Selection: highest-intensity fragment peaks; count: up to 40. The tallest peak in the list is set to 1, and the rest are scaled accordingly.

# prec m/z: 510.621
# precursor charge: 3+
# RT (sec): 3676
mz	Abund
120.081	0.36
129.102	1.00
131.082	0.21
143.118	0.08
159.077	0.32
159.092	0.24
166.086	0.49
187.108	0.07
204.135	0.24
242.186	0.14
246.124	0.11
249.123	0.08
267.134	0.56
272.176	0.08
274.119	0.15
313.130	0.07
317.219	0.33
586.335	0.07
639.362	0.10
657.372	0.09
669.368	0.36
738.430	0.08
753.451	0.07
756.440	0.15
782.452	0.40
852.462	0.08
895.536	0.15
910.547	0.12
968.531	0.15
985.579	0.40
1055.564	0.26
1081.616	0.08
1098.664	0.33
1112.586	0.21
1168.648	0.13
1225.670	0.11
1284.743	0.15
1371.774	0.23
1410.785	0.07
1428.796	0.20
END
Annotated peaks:
985.58 y9
317.22 y3
1098.66 y10
159.08 b2
204.14 y2
159.09 W immonium
1371.77 y12
131.08 a2
1428.80 y13
1284.74 y11
910.55 y8-H2O
1410.79 y13-H2O
187.11 y2-NH3
Rank 1: TGSWIGLRNLDLKG
Posterior probability: 0.99
Modified residues: none
Calculated mass: 1528.8362 Da
Bonds covered: 7 of 13
Protein: Low affinity immunoglobulin epsilon Fc receptor (FCER2, P06734)
Species: Homo sapiens
Measured neutral mass: 1528.841 Da
Order not fixed by the main ion series: G6-D11, K13-G14

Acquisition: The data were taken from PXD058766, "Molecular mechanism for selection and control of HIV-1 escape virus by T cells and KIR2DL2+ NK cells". Species listed for the study: Homo sapiens and Human immunodeficiency virus 1. Sample details: strain: CD4.221-C*12:02; material: B lymphoblastoid cells; treatment: HIV-1 NL4-3 PolV472A infection; genotype: virus Pol V472A mutant; time: 3 days post infection; extract: HLA class I peptides (W6/32 immunoprecipitation); fraction: even fraction pool. Keep in mind that nobody digested this sample with a protease before measuring it. Spectra were acquired on Q Exactive HF.